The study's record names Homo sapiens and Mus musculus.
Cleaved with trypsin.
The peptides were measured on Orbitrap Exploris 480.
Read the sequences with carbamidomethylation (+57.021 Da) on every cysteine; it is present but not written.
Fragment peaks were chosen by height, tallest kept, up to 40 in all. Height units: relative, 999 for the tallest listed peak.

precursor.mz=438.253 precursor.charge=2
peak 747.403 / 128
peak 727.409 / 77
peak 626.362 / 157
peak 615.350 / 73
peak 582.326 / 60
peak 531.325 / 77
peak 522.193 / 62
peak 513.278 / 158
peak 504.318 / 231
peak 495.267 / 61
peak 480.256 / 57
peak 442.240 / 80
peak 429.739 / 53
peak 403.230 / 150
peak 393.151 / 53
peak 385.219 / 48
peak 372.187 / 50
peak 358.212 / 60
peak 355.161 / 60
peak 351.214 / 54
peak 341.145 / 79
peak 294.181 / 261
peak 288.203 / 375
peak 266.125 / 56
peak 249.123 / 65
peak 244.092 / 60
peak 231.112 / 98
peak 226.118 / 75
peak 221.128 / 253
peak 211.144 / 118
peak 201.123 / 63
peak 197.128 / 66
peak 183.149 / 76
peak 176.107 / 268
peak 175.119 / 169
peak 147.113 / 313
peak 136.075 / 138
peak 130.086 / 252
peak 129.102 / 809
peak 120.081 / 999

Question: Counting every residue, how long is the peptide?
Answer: The peptide has 7 residues.

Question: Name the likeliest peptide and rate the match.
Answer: KNEPIFK
Estimated confidence: 98%

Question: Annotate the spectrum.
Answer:
  147.113 y1 +K
  294.181 y2 +F
  504.318 y4 +PI
  747.403 y6 +NE
  372.187 b3 +KNE
  582.326 b5 +PI
  129.102 y1-H2O
  130.086 y1-NH3
  615.350 y5-H2O
  226.118 b2-NH3
  355.161 b3-NH3
  429.739 precursor-NH3++
  183.149 internal PI-CO
  211.144 internal PI
  244.092 internal NE
  341.145 internal NEP
  358.212 internal PIF
  120.081 imm. F

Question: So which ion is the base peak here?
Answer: The ion imm. F gives the peak at m/z 120.081; it corresponds to the immonium ion of phenylalanine.